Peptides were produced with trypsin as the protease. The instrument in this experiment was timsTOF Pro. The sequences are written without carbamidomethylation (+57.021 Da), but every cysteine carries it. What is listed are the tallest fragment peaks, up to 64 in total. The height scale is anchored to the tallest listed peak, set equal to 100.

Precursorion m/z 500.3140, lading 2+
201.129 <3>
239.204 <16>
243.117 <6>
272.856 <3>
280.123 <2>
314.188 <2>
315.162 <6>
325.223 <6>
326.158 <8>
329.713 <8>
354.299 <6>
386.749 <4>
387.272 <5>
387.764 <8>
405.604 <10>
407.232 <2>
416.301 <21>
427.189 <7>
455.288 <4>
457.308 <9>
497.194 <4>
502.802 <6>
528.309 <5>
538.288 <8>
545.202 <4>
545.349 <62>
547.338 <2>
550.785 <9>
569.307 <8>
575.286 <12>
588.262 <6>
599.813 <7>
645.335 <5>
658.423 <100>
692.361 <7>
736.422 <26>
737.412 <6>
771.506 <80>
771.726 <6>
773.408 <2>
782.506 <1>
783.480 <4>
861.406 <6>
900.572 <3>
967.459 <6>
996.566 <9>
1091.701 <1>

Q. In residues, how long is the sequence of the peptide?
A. The peptide has 8 residues.

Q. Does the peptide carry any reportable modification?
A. The answer is no.

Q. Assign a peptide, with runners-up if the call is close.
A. DLLLELKR
Estimated confidence: very strong
Other possibilities: n/a

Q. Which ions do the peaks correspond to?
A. [(658.423, "y5"), (771.506, "y6"), (545.349, "y4"), (416.301, "y3"), (329.713, "y5^2+"), (528.309, "y4-NH3"), (455.288, "b4")]

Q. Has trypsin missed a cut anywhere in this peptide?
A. Yes; the enzyme missed 1, after K7.

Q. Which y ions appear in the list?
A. y3, y4, y5 and y6.

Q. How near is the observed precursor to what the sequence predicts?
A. The calculated m/z comes out at 500.3135, for an error of +1.0 ppm.